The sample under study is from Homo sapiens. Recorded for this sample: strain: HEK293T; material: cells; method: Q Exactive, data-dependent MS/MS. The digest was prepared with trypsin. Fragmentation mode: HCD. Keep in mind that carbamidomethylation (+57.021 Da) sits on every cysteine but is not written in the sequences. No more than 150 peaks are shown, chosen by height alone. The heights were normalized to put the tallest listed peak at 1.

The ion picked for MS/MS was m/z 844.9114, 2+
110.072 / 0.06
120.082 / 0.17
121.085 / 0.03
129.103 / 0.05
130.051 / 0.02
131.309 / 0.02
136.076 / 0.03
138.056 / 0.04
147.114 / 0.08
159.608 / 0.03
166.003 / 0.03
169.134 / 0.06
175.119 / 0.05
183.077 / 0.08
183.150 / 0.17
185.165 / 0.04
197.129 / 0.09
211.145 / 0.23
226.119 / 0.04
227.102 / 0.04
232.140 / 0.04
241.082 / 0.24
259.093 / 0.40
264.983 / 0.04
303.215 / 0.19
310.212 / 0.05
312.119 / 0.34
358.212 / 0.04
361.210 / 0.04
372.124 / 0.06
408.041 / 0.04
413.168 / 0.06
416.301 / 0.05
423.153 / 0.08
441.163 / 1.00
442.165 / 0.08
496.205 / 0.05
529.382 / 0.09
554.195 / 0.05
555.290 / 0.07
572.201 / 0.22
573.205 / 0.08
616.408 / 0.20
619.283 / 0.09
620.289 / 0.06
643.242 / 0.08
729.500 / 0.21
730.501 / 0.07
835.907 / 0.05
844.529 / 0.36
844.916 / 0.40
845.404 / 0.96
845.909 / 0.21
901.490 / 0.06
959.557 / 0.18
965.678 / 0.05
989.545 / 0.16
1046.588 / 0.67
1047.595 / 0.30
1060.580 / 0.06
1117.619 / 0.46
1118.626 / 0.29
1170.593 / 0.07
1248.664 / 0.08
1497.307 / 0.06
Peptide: (pyro)-QAEEMASDDLSLIRK
Probability: 0.99
Also possible: -
Modified residues: cyclisation to pyroglutamate on the N-terminus | Intensity explained: 62% | Backbone bonds with an ion: 12 of 14
Explained peaks:
441.163 b4
1046.588 y9
1117.619 y10
844.916 parent^2+
259.093 int(EE)
312.119 b3
1047.595 y9 iso1
1118.626 y10 iso1
241.082 int(EE-18)
572.201 b5
729.500 y6
616.408 y5
303.215 y2
959.557 y8
529.382 y4
423.153 b4-18
643.242 b6
147.114 y1
183.077 b2
1248.664 y11
442.165 b4 iso1
573.205 b5 iso1
730.501 y6 iso1
413.168 a4
835.907 parent-18^2+
416.301 y3
129.103 y1-18
554.195 b5-18